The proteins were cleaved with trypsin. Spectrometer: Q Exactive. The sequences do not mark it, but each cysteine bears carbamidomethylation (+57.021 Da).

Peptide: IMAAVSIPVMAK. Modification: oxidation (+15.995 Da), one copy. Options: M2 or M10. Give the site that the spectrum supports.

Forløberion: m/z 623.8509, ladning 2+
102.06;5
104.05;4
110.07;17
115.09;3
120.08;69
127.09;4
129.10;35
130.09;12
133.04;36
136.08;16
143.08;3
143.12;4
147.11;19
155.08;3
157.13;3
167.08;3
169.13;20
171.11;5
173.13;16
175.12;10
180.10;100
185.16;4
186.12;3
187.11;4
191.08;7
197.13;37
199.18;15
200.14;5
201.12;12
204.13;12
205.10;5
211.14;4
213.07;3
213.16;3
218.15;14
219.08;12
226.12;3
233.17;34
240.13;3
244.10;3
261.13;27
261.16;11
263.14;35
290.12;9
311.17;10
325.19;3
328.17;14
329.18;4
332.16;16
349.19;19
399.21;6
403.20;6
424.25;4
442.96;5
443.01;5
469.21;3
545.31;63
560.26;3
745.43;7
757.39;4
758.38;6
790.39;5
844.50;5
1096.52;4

The answer is M2, corresponding to IM(+15.99)AAVSIPVMAK. Checked against b2 at 261.13, y3 at 349.19 and y5 at 545.31: M2 fits, no fit for M10.

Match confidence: 0.99
Labelled peaks: 104.05 = imm. M; 129.10 = y1-H2O; 130.09 = y1-NH3; 147.11 = y1; 197.13 = b2-CH4SO; 200.14 = y2-H2O; 201.12 = y2-NH3; 218.15 = y2; 261.13 = b2; 290.12 = int M(+15.99)AA; 328.17 = int PVM; 329.18 = int AAVS; 332.16 = b3; 349.19 = y3; 399.21 = int PVMA; 403.20 = b4; 545.31 = y5; 745.43 = y7; 844.50 = y8